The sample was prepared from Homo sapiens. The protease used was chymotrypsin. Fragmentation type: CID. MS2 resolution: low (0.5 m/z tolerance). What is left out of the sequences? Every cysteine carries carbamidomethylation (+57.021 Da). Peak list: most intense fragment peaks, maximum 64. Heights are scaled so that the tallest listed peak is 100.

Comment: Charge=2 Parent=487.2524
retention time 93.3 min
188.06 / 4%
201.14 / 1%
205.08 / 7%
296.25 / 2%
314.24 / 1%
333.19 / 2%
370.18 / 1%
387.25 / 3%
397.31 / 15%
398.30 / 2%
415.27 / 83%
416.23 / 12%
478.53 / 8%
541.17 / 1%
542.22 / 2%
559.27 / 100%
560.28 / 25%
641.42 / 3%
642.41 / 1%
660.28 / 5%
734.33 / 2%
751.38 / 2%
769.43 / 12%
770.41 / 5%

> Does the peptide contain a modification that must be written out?
No, none.

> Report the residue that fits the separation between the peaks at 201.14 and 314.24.
A residue mass of 113.08, that of leucine or isoleucine (L/I), matches the observed gap of 113.10.

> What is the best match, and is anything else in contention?
LSLTPEQW
Posterior probability: 99%

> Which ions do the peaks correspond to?
y1-NH3 = 188.06, b2 = 201.14, y1 = 205.08, b3-H2O = 296.25, b3 = 314.24, y2 = 333.19, a4 = 387.25, b4-H2O = 397.31, b4 = 415.27, b4 13C = 416.23, precursor-H2O++ = 478.53, y4 = 559.27, y4 13C = 560.28, b6 = 641.42, y5 = 660.28, b7-H2O = 751.38, b7 = 769.43, b7 13C = 770.41

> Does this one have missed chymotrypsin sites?
Missed cleavage count: 2; located after L1 and L3.

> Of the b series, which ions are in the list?
b2, b3, b4, b6 and b7.

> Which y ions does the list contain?
y1, y2, y4 and y5.

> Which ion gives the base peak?
m/z 559.27 represents y4, namely the last 4 residues (PEQW), charge 1+.